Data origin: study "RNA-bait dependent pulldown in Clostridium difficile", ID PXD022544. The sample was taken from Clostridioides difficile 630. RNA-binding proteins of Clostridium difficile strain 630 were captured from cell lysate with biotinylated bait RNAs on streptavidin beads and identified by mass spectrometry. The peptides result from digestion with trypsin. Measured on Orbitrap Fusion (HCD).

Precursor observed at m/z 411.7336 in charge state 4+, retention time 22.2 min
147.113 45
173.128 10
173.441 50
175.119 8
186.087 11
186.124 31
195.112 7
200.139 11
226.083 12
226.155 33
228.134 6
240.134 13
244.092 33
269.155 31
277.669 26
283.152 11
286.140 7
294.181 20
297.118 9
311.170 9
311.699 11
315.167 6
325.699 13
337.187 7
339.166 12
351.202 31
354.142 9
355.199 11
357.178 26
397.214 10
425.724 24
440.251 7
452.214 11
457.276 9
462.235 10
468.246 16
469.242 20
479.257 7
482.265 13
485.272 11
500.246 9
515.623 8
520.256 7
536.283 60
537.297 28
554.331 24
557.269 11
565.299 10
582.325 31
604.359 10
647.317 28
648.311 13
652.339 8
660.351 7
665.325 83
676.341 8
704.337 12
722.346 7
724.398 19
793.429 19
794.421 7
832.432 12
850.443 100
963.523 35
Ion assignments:
m/z 147.113: y1
m/z 186.087: int GQ
m/z 186.124: int GK
m/z 200.139: int NL-CO
m/z 226.083: int EN-H2O
m/z 226.155: int PK
m/z 228.134: int NL
m/z 240.134: y4^2
m/z 244.092: int EN
m/z 294.181: y2
m/z 315.167: int GKE
m/z 337.187: int PKE-H2O
m/z 339.166: int ENL-H2O
m/z 351.202: y3
m/z 355.199: int PKE
m/z 357.178: int ENL
m/z 397.214: y7^2
m/z 425.724: y8^2
m/z 462.235: y4-NH3
m/z 469.242: int PKEN
m/z 479.257: y4
m/z 482.265: y9^2
m/z 485.272: int KENL
m/z 515.623: y14^3
m/z 536.283: y5
m/z 582.325: int PKENL
m/z 647.317: y6-H2O
m/z 660.351: y12^2
m/z 665.325: y6
m/z 724.398: y13^2
m/z 832.432: y8-H2O
m/z 850.443: y8
m/z 963.523: y9
Suggested sequence: VPKENLLGKEGQGFK (0.99)
Modifications: none; Formula: C74H122N20O22; Mass error: +0.6 ppm; Bond coverage: 12 of 14; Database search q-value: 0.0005; Precursor neutral mass: 1642.905 Da; Residues the ladder does not order: E4-L6